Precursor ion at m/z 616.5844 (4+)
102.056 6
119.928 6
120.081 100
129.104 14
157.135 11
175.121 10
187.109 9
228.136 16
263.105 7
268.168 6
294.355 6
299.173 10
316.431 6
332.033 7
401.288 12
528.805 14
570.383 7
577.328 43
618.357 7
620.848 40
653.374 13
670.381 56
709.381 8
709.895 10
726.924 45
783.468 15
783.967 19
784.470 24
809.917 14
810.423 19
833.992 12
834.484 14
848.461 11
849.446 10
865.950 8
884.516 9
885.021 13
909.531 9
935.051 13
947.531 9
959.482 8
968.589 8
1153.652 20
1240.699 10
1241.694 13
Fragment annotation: 175.121 y(1)+ +R; 401.288 y(3)+ +LI; 653.374 y(5)+ +HD; 909.531 y(7)+ +QK; 528.805 y(8)++ +F; 1153.652 y(9)+ +P; 577.328 y(9)++; 1240.699 y(10)+ +S; 620.848 y(10)++; 670.381 y(11)++ +V; 726.924 y(12)++ +L; 783.468 y(13)++ +L; 833.992 y(14)++ +T; 884.516 y(15)++ +T; 187.109 int VS; 263.105 int FD; 120.081 immonium F; 783.967 y(13)++ iso1; 784.470 y(13)++ iso2; 885.021 y(15)++ iso1; 1241.694 y(10)+ iso1
Likeliest peptide: GGFDAFTTTLLVSPFQKHDLIR (99%)
Molecular formula: C114H175N29O32
Precursor mass error: +5.1 ppm
Explained intensity: 68%
From protein: Epoxyqueuosine reductase QueH (queH, A0A6N7IUX1)
Observed mass: 2462.308 Da
Order not fixed by the main ion series: G1-T7, Q16-K17, H18-D19

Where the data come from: Taxonomy: Desulfofundulus sp. TPOSR. The proteins had been digested by trypsin. MS/MS on Orbitrap Exploris 480, fragmentation by HCD.